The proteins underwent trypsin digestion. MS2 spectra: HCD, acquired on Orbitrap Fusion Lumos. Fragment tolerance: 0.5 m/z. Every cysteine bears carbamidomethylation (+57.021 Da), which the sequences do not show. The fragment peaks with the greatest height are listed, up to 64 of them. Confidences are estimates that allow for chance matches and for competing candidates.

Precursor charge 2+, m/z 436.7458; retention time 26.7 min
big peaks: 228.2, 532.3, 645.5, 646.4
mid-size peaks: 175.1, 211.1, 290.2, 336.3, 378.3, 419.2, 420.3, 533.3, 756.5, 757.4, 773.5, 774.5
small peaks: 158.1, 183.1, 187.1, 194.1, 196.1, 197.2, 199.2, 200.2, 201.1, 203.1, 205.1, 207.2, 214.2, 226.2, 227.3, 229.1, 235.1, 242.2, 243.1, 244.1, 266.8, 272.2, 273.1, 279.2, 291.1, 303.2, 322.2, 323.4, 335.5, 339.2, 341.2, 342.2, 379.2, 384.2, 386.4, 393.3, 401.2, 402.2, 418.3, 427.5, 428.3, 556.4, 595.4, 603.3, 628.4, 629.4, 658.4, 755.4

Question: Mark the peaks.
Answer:
158.1: y1-NH3
175.1: y1
200.2: a2
211.1: b2-NH3
228.2: b2
273.1: y2-NH3
290.2: y2
341.2: b3
378.3: y6-H2O(2+)
401.2: y3-H2O
402.2: y3-NH3
419.2: y3
420.3: y3 M+1
532.3: y4
533.3: y4 M+1
628.4: y5-NH3
645.5: y5
646.4: y5 M+1
755.4: y6-H2O
756.5: y6-NH3
757.4: y6-NH3 M+1
773.5: y6
774.5: y6 M+1

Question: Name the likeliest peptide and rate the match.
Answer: VQIIEDR, 99%

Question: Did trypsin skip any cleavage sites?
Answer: None present.

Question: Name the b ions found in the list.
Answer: b2 and b3.

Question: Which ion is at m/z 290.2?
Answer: For m/z 290.2, the assignment is y2: the last 2 residues (DR), charge 1+.